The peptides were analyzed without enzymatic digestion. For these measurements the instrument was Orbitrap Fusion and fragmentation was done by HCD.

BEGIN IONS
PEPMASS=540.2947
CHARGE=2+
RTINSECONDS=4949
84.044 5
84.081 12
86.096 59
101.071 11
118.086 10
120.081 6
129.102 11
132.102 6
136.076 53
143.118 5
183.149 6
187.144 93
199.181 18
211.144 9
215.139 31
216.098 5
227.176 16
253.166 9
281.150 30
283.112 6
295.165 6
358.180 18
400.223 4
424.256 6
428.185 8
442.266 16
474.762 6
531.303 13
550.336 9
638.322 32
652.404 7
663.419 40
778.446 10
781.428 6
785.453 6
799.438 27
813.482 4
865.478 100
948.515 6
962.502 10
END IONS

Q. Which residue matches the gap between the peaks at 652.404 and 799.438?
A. Delta = 147.034; match: methionine (M) with oxidation (residue mass 147.035).

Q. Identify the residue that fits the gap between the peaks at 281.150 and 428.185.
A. Subtraction gives 147.035, which matches the residue mass of methionine (M) with oxidation (147.035).

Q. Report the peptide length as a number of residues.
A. It contains 9 residues.

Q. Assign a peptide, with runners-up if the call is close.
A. ILSQPLM[+15.9949]YV
Certainty: 99%

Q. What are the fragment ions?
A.
  84.044 imm. Q-NH3
  86.096 imm. L/I
  101.071 imm. Q
  118.086 y_1
  136.076 imm. Y
  183.149 PL-CO internal
  199.181 a_2
  211.144 PL internal
  216.098 SQ internal
  227.176 b_2
  281.150 y_2
  358.180 PLM[+15.9949] internal
  424.256 b_4-H2O
  428.185 y_3
  442.266 b_4
  638.322 y_5
  652.404 b_6
  781.428 b_7-H2O
  799.438 b_7
  962.502 b_8
Likely interfering peptide: TLSDLRVYL, 2+, precursor 540.31. Ions: y_1 132.102, b_2 215.139, y_2 295.165, y_4 550.336, y_5 663.419, y_6 778.446, b_7 785.453, y_7 865.478, b_8 948.515